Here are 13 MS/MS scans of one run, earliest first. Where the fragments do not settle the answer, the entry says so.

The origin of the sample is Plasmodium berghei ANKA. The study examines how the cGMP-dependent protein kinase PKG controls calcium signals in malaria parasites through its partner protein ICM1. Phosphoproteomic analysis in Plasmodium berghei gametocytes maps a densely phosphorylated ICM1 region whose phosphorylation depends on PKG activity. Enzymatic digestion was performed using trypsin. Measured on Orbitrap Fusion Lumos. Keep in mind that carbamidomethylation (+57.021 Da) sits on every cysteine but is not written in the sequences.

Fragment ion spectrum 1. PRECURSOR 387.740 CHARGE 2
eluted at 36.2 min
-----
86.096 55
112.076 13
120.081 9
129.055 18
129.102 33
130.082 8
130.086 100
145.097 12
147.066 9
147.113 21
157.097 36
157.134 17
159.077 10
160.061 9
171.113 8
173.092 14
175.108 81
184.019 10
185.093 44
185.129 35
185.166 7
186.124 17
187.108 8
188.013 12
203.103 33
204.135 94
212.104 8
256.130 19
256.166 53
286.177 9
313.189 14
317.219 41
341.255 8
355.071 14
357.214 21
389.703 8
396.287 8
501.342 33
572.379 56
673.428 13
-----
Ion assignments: 147.113 is y1 | 204.135 is y2 | 317.219 is y3 | 501.342 is y5 | 572.379 is y6 | 673.428 is y7 | 203.103 is b2 | 129.102 is y1-H2O | 130.086 is y1-NH3 | 186.124 is y2-H2O | 187.108 is y2-NH3 | 185.093 is b2-H2O | 256.130 is b3-H2O | 175.108 is a2 | 145.097 is int TA-CO | 157.134 is int AI-CO | 171.113 is int IG | 173.092 is int TA | 185.129 is int AI | 256.166 is int AIA | 286.177 is int TAI | 357.214 is int TAIA | 86.096 is imm. L/I
Leading candidate: TTAIAIGK
Posterior probability: 99%
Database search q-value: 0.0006 | Observed mass: 773.465 Da

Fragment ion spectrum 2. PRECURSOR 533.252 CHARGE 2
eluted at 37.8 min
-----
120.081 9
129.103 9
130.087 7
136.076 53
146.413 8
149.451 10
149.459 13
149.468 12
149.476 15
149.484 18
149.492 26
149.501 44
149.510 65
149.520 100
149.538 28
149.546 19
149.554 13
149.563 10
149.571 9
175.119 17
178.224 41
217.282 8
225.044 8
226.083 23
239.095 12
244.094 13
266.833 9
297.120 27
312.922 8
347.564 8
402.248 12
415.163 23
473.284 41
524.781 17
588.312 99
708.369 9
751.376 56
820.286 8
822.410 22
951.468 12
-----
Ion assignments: 175.119 is y1 | 402.248 is y3 | 473.284 is y4 | 588.312 is y5 | 751.376 is y6 | 822.410 is y7 | 244.094 is b2 | 226.083 is b2-H2O | 297.120 is b3-H2O | 136.076 is imm. Y
Leading candidate: ENAYDALNR
Posterior probability: 99%
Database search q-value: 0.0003 | Observed mass: 1064.489 Da

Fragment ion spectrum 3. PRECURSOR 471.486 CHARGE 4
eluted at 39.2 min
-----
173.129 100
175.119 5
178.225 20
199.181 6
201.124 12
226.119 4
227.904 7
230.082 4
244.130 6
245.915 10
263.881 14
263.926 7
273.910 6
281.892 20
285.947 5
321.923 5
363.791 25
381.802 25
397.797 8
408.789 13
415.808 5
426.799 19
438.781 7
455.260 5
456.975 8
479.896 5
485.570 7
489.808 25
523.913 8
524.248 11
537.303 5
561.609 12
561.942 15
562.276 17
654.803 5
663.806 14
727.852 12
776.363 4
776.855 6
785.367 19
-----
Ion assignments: 537.303 is y4 | 663.806 is y10++ | 727.852 is y11++ | 485.570 is y11+++ | 785.367 is y12++ | 523.913 is y12+++ | 561.609 is y13+++ | 201.124 is b2 | 654.803 is y10-H2O++ | 776.363 is y12-H2O++ | 776.855 is y12-NH3++ | 173.129 is a2 | 244.130 is int DK | 524.248 is y12+++ iso1 | 561.942 is y13+++ iso1 | 562.276 is y13+++ iso2
Leading candidate: SILDKENECEKYNLK
Posterior probability: 90%
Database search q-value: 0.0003 | Observed mass: 1881.915 Da

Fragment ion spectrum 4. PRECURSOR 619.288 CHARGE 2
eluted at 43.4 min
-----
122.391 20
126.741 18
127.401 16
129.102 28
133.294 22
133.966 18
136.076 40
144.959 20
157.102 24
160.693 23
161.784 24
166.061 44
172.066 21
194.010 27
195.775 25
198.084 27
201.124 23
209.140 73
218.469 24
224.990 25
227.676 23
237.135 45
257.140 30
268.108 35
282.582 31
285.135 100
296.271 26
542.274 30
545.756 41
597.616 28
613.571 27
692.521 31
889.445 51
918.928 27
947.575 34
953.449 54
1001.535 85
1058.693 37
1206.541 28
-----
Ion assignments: 953.449 is y8 | 545.756 is y9++ | 285.135 is b2 | 129.102 is y1-H2O | 889.445 is y8-CH4SO | 257.140 is a2
Leading candidate: FHLDTIGCM[Oxidation]K
Posterior probability: 60%
Alternative assignments: something unlisted, probability 40%
Observed mass: 1236.561 Da

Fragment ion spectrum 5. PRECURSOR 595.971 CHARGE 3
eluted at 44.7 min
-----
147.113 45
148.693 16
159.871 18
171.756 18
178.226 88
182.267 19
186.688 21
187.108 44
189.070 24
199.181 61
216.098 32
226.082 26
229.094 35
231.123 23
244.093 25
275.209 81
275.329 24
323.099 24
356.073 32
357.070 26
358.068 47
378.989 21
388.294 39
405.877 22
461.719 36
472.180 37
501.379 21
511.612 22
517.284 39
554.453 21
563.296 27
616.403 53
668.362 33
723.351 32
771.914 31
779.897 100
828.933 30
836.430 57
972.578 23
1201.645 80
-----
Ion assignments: 147.113 is y1 | 275.209 is y2 | 388.294 is y3 | 501.379 is y4 | 616.403 is y5 | 972.578 is y8 | 1201.645 is y10 | 771.914 is y13++ | 836.430 is y14++ | 244.093 is b2 | 472.180 is b4 | 226.082 is b2-H2O | 216.098 is a2
Leading candidate: NENNINDENIDIIKK
Posterior probability: 99%
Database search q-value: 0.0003 | Observed mass: 1784.891 Da

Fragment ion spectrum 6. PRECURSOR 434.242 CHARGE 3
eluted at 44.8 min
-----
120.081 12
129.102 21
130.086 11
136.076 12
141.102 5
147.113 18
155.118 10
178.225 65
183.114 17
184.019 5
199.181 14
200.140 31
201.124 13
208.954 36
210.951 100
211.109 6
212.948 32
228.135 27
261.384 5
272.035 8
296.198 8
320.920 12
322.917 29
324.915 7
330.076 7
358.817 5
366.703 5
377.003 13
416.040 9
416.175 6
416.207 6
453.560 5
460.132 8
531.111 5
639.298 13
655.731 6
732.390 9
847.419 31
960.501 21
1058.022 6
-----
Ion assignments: 147.113 is y1 | 732.390 is y6 | 366.703 is y6++ | 847.419 is y7 | 960.501 is y8 | 228.135 is b2 | 129.102 is y1-H2O | 130.086 is y1-NH3 | 211.109 is b2-NH3 | 200.140 is a2 | 460.132 is int DDND
Leading candidate: INIIDDNDLKK
Posterior probability: 99%
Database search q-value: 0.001 | Observed mass: 1299.704 Da

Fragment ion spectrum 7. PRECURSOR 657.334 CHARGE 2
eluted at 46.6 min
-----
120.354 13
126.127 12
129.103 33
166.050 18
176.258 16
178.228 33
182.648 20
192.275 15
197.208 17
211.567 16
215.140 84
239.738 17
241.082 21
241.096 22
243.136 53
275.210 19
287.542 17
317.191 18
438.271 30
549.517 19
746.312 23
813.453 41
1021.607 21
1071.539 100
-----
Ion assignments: 275.210 is y2 | 438.271 is y3 | 813.453 is y6 | 1071.539 is y8 | 243.136 is b2 | 129.103 is y1-H2O | 215.140 is a2
Leading candidate: IEEEFDLYKK
Posterior probability: 90%
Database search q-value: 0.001 | Observed mass: 1312.653 Da

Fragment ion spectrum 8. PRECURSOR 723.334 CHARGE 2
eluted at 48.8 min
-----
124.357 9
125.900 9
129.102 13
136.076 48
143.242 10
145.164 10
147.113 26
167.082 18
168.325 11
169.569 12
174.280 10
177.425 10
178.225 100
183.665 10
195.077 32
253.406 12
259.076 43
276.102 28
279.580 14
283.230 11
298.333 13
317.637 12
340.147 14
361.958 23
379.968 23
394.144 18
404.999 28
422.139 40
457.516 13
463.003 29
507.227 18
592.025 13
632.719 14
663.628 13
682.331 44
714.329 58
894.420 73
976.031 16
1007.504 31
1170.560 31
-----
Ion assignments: 147.113 is y1 | 894.420 is y7 | 1007.504 is y8 | 1170.560 is y9 | 276.102 is b2 | 129.102 is y1-H2O | 259.076 is b2-NH3 | 422.139 is b3-NH3 | 714.329 is p-H2O++ | 136.076 is imm. Y
Leading candidate: QM[Oxidation]YICNSCLLK
Posterior probability: 90%
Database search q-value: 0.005 | Observed mass: 1444.653 Da

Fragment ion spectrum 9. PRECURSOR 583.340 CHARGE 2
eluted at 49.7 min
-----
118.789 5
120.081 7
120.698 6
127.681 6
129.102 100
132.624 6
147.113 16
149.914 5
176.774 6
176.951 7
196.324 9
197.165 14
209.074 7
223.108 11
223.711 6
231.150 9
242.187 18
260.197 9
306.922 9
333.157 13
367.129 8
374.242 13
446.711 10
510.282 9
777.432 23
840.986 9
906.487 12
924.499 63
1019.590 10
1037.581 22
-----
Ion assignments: 147.113 is y1 | 260.197 is y2 | 374.242 is y3 | 777.432 is y7 | 924.499 is y8 | 1037.581 is y9 | 242.187 is b2 | 906.487 is b8 | 129.102 is y1-H2O | 333.157 is int FGQ | 120.081 is imm. F
Leading candidate: KIFGQAFNIK
Posterior probability: 99%
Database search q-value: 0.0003 | Observed mass: 1164.665 Da

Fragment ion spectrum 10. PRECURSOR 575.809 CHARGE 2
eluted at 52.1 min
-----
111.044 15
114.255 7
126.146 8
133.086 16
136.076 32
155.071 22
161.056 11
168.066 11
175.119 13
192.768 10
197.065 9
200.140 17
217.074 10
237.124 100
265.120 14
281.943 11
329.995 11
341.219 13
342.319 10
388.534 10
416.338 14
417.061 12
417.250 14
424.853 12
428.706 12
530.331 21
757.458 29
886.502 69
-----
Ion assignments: 175.119 is y1 | 417.250 is y3 | 530.331 is y4 | 757.458 is y6 | 886.502 is y7 | 265.120 is b2 | 237.124 is a2 | 341.219 is int NLI | 136.076 is imm. Y
Leading candidate: TYENLIIER
Posterior probability: 99%
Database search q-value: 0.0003 | Observed mass: 1149.603 Da

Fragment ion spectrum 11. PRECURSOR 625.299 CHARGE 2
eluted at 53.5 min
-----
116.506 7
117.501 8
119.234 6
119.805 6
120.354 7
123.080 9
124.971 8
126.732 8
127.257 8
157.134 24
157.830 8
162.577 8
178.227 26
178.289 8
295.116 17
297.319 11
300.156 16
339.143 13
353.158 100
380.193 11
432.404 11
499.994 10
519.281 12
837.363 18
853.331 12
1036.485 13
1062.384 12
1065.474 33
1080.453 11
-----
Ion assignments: 837.363 is y7 | 1065.474 is y9 | 300.156 is b3 | 157.134 is a2
Leading candidate: ALDLMCNVEGK
Posterior probability: 90%
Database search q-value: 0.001 | Observed mass: 1248.583 Da

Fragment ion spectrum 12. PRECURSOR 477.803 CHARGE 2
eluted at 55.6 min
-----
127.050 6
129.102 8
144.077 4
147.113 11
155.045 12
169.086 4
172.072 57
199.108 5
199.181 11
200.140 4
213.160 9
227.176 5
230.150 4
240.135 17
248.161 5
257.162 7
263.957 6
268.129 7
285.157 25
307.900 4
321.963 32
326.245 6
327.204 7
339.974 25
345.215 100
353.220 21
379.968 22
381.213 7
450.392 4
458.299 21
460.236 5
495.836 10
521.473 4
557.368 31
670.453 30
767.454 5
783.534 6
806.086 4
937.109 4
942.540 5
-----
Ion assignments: 147.113 is y1 | 248.161 is y2 | 345.215 is y3 | 458.299 is y4 | 557.368 is y5 | 670.453 is y6 | 783.534 is y7 | 172.072 is b2 | 285.157 is b3 | 129.102 is y1-H2O | 230.150 is y2-H2O | 327.204 is y3-H2O | 155.045 is b2-NH3 | 268.129 is b3-NH3 | 381.213 is b4-NH3 | 144.077 is a2 | 257.162 is a3 | 199.108 is int PT | 199.181 is int LL-CO | 213.160 is int LV | 227.176 is int LL | 326.245 is int LLV
Leading candidate: GNLLVIPTK
Posterior probability: 99%
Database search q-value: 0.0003 | Observed mass: 953.591 Da

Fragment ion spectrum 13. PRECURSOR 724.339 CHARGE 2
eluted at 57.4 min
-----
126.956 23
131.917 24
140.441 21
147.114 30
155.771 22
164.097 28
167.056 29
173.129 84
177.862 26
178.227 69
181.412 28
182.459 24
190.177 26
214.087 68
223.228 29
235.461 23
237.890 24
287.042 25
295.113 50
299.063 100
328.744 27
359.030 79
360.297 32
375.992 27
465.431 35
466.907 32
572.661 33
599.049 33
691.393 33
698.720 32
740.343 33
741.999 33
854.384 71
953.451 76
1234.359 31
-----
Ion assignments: 147.114 is y1 | 740.343 is y6 | 854.384 is y7 | 953.451 is y8 | 173.129 is a2
Leading candidate: SIFM[Oxidation]VNSFQACK
Posterior probability: 90%
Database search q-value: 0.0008 | Observed mass: 1446.663 Da